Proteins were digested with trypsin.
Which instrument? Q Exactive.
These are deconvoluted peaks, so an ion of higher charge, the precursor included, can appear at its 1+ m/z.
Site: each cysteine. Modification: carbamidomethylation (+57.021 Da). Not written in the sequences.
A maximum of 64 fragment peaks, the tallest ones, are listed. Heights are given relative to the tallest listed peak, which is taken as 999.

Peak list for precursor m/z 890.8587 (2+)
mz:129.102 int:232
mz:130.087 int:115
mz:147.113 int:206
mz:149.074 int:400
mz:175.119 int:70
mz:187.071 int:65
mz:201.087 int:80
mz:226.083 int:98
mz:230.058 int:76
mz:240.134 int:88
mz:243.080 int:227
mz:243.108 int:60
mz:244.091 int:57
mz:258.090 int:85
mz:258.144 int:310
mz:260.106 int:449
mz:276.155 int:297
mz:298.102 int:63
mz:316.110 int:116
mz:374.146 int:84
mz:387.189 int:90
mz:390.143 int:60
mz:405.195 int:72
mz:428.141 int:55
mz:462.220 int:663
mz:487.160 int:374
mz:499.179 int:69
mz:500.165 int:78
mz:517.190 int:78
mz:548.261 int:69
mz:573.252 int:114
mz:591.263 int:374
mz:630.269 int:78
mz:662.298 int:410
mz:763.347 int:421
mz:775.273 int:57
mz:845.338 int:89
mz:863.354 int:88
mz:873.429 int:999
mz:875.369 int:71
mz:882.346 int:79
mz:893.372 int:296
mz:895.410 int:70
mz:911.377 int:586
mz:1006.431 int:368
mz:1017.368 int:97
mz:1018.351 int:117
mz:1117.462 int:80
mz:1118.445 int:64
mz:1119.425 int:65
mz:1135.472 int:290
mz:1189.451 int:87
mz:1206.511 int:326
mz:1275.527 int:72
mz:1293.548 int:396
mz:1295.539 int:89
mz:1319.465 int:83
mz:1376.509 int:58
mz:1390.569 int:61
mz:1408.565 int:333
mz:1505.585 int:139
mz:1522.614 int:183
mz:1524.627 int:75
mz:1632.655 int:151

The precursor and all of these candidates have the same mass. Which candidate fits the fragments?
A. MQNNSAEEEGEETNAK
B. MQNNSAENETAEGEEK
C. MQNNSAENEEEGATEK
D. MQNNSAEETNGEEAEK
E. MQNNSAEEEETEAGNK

Selected: B, MQNNSAENETAEGEEK. b and y ion matches: 7 for A, 14 for B, 10 for C, 11 for D and 7 for E.

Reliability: 90%
Peak assignments: 147.11 -> y1, 276.16 -> y2, 405.20 -> y3, 462.22 -> y4, 591.26 -> y5, 662.30 -> y6, 763.35 -> y7, 1006.43 -> y9, 1135.47 -> y10, 1206.51 -> y11, 1293.55 -> y12, 260.11 -> b2, 374.15 -> b3, 1505.59 -> b14, 129.10 -> y1-H2O, 130.09 -> y1-NH3, 258.14 -> y2-H2O, 387.19 -> y3-H2O, 573.25 -> y5-H2O, 875.37 -> y8-NH3, 1117.46 -> y10-H2O, 1118.45 -> y10-NH3, 1275.53 -> y12-H2O, 1390.57 -> y13-NH3, 1632.66 -> y15-NH3, 243.08 -> b2-NH3, 882.35 -> parent-NH3(2+), 187.07 -> internal EG, 201.09 -> internal AE, 226.08 -> internal EN-H2O, 243.11 -> internal QN, 244.09 -> internal EN